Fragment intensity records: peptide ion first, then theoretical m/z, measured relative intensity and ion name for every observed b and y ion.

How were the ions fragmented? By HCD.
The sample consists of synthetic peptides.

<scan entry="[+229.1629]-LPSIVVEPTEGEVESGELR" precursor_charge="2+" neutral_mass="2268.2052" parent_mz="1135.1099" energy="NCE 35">
<masses>343.254 1302.617 1926.965 739.492 640.423 967.603 975.474 1530.728 288.203 561.299 1431.660 838.560 527.339 175.119 1629.797 789.410 440.307 474.267 690.342 1104.517 1205.564 1742.881 1829.913 918.453 1294.746 1480.810 1165.703</masses>
<heights>999 629 360 270 240 230 210 210 190 190 190 170 160 130 130 120 40 30 30 30 30 30 30 20 20 20 10</heights>
<annotation>"b1" "y12" "y18" "b5" "b4" "b7" "y9" "y14" "y2" "y5" "y13" "b6" "b3" "y1" "y15" "y7" "b2" "y4" "y6" "y10" "y11" "y16" "y17" "y8" "b10" "b12" "b9"</annotation>
</scan>

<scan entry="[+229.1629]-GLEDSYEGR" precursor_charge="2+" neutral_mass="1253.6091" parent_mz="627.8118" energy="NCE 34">
<masses>611.278 644.345 232.140 1023.483 731.377 894.441 175.119 529.318 726.305 1080.505 400.276 287.192 855.348 524.246 968.432 361.183</masses>
<heights>999 959 839 410 240 200 190 150 130 120 100 90 70 50 40 30</heights>
<annotation>"y5" "b4" "y2" "b7" "b5" "b6" "y1" "b3" "y6" "b8" "b2" "b1" "y7" "y4" "y8" "y3"</annotation>
</scan>

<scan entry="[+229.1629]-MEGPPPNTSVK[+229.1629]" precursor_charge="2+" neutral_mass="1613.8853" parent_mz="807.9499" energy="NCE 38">
<masses>547.275 490.253 376.276 361.211 971.572 644.328 874.520 486.290 562.376 1068.625 475.344 663.424 1125.646 534.816 952.476 777.467 1140.556 1254.689 437.763 741.380 1053.524 1239.624</masses>
<heights>999 989 849 709 519 500 400 360 300 260 240 210 210 150 120 100 70 60 50 50 50 50</heights>
<annotation>"b3" "b2" "y1" "b1" "y7" "b4" "y6" "y7++" "y3" "y8" "y2" "y4" "y9" "y8++" "b7" "y5" "b9" "y10" "y6++" "b5" "b8" "b10"</annotation>
</scan>